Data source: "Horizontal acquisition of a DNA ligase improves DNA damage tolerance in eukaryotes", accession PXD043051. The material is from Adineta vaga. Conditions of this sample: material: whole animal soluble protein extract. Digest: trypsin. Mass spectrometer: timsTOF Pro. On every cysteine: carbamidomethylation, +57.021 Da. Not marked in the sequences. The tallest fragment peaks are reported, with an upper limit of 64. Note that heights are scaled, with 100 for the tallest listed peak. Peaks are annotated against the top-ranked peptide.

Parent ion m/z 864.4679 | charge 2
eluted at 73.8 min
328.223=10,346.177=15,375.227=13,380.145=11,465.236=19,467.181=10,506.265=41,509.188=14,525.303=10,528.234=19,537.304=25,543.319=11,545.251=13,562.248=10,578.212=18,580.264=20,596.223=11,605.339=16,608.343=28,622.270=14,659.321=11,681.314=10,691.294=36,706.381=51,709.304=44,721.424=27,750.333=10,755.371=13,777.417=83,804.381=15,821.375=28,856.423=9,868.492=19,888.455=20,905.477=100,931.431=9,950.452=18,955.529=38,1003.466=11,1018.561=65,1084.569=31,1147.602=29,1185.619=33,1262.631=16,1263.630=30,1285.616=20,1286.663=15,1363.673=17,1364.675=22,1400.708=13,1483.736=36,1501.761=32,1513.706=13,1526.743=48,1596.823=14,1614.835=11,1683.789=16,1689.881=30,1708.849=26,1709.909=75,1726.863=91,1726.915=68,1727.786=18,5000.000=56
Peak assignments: 537.304 (y5), 608.343 (y6 +A), 721.424 (y7 +L), 868.492 (y8 +F), 955.529 (y9 +S), 1084.569 (y10 +E), 1185.619 (y11 +T), 1286.663 (y12 +T), 1400.708 (y13 +N), 1501.761 (y14 +T), 1614.835 (y15 +L), 328.223 (b3 +ILT), 543.319 (b5 +NT), 1483.736 (y14-H2O), 1596.823 (y15-H2O), 525.303 (b5-H2O)
Suggested sequence: ILTNTTESFLAFTAAK
Est. probability: 0.99
Mods: none; Cleavages seen: 11 of 15; Precursor neutral mass: 1726.921 Da; Order taken from the database: F12-K16
Another precursor seems to contribute: LSYTDELQATVMEVK (2+), giving 375.227 (y3), 465.236 (b4), 506.265 (y4), 580.264 (b5), 706.381 (y6), 709.304 (b6), 777.417 (y7), 905.477 (y8), 950.452 (b8), 1018.561 (y9), 1147.602 (y10), 1262.631 (y11), 1363.673 (y12), 1526.743 (y13)